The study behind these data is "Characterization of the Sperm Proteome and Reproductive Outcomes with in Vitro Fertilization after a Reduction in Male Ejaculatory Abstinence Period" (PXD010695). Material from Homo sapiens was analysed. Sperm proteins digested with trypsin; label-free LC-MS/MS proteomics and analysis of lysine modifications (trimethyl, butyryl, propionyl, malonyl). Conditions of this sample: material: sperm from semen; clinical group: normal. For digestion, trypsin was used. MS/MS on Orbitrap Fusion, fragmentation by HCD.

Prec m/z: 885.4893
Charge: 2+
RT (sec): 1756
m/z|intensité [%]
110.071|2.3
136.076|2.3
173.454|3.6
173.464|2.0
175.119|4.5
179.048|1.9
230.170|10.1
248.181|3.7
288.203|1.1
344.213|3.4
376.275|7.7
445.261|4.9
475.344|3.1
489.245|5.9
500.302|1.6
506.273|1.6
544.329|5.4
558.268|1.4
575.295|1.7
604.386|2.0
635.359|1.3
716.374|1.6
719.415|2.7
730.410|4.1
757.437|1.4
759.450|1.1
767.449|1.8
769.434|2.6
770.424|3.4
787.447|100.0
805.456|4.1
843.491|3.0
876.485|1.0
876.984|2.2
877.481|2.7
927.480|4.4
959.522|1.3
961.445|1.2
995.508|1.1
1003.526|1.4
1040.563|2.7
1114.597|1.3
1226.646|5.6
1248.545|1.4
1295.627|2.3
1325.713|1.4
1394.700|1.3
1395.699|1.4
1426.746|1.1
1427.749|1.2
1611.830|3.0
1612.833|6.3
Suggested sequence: [TMT6plex]-NTVWLC[Carbamidomethyl]YEVK[TMT6plex] [near certain, 99%]
Mods: a TMT 6/10/11-plex tag on the N-terminus, carbamidomethylation on C6 and a TMT 6/10/11-plex tag on K10
Calculated mass: 1768.9588 Da
Bond coverage: 9 of 9
Measured neutral mass: 1768.964 Da
Stretches of unproven order: none
Ions assigned: 230.170 -> whole tag, 376.275 -> y1, 1226.646 -> y7, 544.329 -> b3, 445.261 -> b2, 927.480 -> y5, 730.410 -> b4, 344.213 -> b1, 475.344 -> y2, 843.491 -> b5, 1040.563 -> y6, 136.076 -> imm. Y, 1295.627 -> b8, 604.386 -> y3, 767.449 -> y4, 1325.713 -> y8, 1003.526 -> b6, 1395.699 -> b9 M+1, 1394.700 -> b9, 876.485 -> p-H2O(2+)